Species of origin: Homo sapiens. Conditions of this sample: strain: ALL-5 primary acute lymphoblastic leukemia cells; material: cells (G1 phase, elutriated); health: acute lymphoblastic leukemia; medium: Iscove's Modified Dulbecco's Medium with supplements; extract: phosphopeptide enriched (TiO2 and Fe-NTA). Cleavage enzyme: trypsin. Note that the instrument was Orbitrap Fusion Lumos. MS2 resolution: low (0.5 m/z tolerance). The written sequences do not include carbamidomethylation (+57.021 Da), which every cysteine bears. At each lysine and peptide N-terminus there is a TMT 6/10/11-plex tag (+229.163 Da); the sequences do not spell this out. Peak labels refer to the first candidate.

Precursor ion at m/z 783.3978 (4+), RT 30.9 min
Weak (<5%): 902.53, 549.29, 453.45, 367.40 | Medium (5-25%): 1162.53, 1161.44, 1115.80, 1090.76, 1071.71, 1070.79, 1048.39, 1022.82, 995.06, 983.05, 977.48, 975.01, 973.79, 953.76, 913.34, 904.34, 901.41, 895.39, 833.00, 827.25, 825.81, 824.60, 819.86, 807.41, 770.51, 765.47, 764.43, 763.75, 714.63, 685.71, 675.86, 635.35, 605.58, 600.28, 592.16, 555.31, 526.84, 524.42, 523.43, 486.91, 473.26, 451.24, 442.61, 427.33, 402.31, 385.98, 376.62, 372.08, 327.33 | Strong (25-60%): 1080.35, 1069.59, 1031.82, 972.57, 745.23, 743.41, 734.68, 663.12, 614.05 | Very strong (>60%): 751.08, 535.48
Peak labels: 743.41 y7+; 675.86 y13++; 953.76 y18++; 1115.80 y22++; 402.31 b2+ +TA; 600.28 b4+ +PT; 901.41 b7+ +STI; 807.41 b15++; 770.51 b6-H2O+; 486.91 y9++ or b8++; 535.48 y10++ or b9++; 972.57 b8+ or y9+; 1031.82 b19++ or y20++; 1069.59 y10+ or b9+; 1080.35 b20++ or y21++; 902.53 b7+ M+1
First choice: TAPTSTIAPGVVMASS[+79.9663]PALPTQPAEEAAR
Estimated probability: 80%
Also possible: TAPTSTIAPGVVMAS[+79.9663]SPALPTQPAEEAAR - 5%
Organism: Homo sapiens; Precursor neutral mass: 3129.562 Da